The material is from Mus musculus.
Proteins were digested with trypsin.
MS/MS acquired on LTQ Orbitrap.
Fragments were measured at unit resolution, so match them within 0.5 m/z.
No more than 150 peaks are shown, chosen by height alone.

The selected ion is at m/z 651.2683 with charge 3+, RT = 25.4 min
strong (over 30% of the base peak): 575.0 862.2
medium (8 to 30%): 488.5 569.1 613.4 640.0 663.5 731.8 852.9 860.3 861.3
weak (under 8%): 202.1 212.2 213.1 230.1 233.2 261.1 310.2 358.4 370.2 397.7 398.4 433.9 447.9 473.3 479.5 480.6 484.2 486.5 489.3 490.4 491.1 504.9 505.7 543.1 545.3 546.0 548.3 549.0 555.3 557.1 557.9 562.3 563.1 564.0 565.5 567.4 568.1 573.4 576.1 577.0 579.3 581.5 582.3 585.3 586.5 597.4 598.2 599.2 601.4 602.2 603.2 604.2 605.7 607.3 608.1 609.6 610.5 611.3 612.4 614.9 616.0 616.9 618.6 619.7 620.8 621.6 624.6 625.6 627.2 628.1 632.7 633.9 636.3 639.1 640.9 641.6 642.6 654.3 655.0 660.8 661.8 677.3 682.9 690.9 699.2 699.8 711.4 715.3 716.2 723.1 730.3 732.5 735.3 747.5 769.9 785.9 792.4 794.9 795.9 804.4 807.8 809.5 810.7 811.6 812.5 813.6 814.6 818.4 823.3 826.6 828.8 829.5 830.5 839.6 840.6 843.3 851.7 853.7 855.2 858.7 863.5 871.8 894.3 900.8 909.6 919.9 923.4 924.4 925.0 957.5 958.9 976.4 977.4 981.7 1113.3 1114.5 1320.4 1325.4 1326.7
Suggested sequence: NDPYHPDHFNC(+57.02)ANC(+57.02)GK(+6.02)
Assignment confidence: 0.99
Molecular formula: C75[13C]6H112N26O27S2
Calculated mass: 1950.7833 Da
Mass error: -0.1 ppm
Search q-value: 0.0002
Order taken from the database: H8-F9, A12-K16
Assigned peaks:
230.1  b2
555.3  y5
557.1  y9^2+
562.3  b9^2+
569.1  y14-18^3+
575.0  y14^3+
613.4  y15^3+
614.9  y10^2+
627.2  b5
628.1  b5 iso1
663.5  y11^2+
715.3  y6
716.2  y6 iso1
731.8  y12^2+
813.6  y13^2+
829.5  y7
830.5  y7 iso1
852.9  y14-18^2+
862.2  y14^2+